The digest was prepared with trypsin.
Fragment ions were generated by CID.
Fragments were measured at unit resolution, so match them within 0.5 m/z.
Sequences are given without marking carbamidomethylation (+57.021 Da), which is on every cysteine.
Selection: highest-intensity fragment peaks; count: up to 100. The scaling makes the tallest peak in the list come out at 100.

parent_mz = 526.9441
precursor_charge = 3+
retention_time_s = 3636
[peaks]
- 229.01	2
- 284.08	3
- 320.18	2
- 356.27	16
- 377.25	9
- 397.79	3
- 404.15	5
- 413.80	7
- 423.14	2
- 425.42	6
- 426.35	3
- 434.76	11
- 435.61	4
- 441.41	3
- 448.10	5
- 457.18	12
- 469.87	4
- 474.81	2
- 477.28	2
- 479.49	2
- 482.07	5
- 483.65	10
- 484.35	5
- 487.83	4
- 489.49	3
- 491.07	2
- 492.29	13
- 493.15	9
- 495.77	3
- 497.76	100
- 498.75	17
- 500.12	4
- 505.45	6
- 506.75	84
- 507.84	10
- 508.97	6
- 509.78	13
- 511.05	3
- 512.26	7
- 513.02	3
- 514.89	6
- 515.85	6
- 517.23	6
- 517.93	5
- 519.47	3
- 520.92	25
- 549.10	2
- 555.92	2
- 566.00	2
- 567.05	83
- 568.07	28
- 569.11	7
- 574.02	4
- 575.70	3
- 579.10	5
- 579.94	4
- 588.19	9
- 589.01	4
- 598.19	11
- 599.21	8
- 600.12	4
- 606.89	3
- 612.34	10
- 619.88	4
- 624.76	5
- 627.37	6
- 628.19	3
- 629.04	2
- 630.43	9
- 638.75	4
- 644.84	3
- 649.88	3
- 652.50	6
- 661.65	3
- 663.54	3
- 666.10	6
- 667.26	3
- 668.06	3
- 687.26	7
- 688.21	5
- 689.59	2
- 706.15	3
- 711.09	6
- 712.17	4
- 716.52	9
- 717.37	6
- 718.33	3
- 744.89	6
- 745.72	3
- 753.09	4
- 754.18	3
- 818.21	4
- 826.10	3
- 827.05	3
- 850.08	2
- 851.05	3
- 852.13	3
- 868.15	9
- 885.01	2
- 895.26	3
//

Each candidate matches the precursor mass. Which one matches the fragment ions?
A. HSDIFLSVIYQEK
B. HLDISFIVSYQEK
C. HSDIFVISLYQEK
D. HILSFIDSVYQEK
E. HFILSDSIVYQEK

Answer: D, HILSFIDSVYQEK.

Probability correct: 0.99
Explained peaks: 567.05 is y4, 666.10 is y5, 377.25 is y6++, 868.15 is y7, 434.76 is y7++, 598.19 is b5, 356.27 is b6++, 457.18 is b8++, 506.75 is b9++, 588.19 is b10++, 716.52 is b12++, 497.76 is b9-H2O++, 520.92 is parent-H2O+++, 568.07 is y4 13C, 667.26 is y5 13C